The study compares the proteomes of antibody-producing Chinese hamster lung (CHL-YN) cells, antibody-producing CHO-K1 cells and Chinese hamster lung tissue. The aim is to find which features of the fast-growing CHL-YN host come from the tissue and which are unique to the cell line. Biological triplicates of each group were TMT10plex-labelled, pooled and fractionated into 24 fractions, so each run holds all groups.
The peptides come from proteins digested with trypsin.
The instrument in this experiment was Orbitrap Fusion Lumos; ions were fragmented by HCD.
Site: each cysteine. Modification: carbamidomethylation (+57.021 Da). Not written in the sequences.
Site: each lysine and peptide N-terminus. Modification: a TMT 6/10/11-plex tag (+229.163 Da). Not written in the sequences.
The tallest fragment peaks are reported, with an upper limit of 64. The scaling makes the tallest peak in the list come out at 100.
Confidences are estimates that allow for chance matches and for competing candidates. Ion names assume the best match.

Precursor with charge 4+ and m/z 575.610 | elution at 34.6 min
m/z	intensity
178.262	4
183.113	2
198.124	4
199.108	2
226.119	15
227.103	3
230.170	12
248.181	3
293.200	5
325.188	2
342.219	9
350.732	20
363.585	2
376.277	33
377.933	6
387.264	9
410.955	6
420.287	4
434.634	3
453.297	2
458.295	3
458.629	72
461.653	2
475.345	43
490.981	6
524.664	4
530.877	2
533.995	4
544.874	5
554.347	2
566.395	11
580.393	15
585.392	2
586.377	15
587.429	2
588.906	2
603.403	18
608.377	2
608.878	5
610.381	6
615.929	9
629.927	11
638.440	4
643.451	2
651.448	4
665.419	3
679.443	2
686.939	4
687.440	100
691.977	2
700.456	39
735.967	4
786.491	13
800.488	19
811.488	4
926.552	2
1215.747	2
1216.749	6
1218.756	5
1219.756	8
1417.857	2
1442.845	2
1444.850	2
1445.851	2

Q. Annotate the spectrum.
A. 376.277 y1 +K, 475.345 y2 +V, 603.403 y3 +Q, 700.456 y4 +P, 350.732 y4 2+, 926.552 y6 +PE, 587.429 b1 +K, 544.874 b4 2+ +KGS, 363.585 b4 3+, 580.393 b5 2+ +A, 387.264 b5 3+, 629.927 b6 2+ +V, 420.287 b6 3+, 687.440 b7 2+ +D, 458.629 b7 3+, 735.967 b8 2+ +P, 490.981 b8 3+, 800.488 b9 2+ +E, 533.995 b9 3+, 585.392 y3-H2O, 586.377 y3-NH3, 342.219 y4-NH3 2+, 811.488 y5-H2O, 198.124 internal PQ-CO, 199.108 internal PE-CO, 226.119 internal PQ, 227.103 internal PE, 325.188 internal PQV, 230.170 whole tag

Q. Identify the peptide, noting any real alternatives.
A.
  KKGSAVDPEPQVK	confident, 99%